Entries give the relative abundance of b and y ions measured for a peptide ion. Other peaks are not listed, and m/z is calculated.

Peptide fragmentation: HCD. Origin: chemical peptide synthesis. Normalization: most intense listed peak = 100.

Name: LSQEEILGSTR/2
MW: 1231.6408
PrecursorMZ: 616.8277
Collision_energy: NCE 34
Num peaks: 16
175.119 28 y_1+
201.123 27 b_2+
276.167 8 y_2+
329.182 6 b_3+
363.199 8 y_3+
420.220 100 y_4+
458.225 7 b_4+
533.304 82 y_5+
587.267 8 b_5+
646.388 56 y_6+
700.351 4 b_6+
775.431 80 y_7+
813.435 16 b_7+
904.473 87 y_8+
1032.532 26 y_9+
1119.564 37 y_10+

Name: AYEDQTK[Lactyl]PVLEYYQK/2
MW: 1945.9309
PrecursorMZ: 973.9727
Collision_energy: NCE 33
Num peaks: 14
147.113 28 y_1+
235.108 38 b_2+
275.171 17 y_2+
364.150 10 b_3+
438.235 25 y_3+
479.177 4 b_4+
601.298 31 y_4+
607.236 4 b_5+
708.284 5 b_6+
730.341 24 y_5+
843.425 20 y_6+
1039.546 100 y_8+
1239.662 11 y_9+
1340.710 8 y_10+

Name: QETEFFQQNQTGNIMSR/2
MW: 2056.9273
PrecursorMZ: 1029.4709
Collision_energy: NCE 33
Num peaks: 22
175.119 21 y_1+
258.108 30 b_2+
262.151 34 y_2+
359.156 15 b_3+
393.191 54 y_3+
488.199 14 b_4+
506.276 22 y_4+
620.318 12 y_5+
635.267 8 b_5+
677.340 50 y_6+
778.388 61 y_7+
782.336 6 b_6+
906.446 34 y_8+
910.394 2 b_7+
1020.489 100 y_9+
1038.453 2 b_8+
1148.548 85 y_10+
1276.606 86 y_11+
1423.675 85 y_12+
1570.743 39 y_13+
1699.786 12 y_14+
1800.833 15 y_15+

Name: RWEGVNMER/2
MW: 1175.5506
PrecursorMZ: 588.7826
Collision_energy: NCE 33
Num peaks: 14
175.119 100 y_1+
304.162 3 y_2+
343.188 4 b_2+
435.202 4 y_3+
472.230 12 b_3+
529.252 9 b_4+
549.245 4 y_4+
628.320 14 b_5+
705.335 31 y_6+
742.363 30 b_6+
834.377 24 y_7+
873.404 23 b_7+
1002.446 31 b_8+
1020.457 51 y_8+

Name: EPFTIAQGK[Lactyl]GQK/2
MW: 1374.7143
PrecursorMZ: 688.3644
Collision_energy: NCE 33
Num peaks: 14
147.113 14 y_1+
227.103 3 b_2+
275.171 6 y_2+
332.193 17 y_3+
475.219 3 b_4+
532.309 6 y_4+
589.330 33 y_5+
615.312 3 b_11++
717.389 17 y_6+
788.426 100 y_7+
901.510 31 y_8+
1002.558 23 y_9+
1101.557 1 b_10+
1149.626 14 y_10+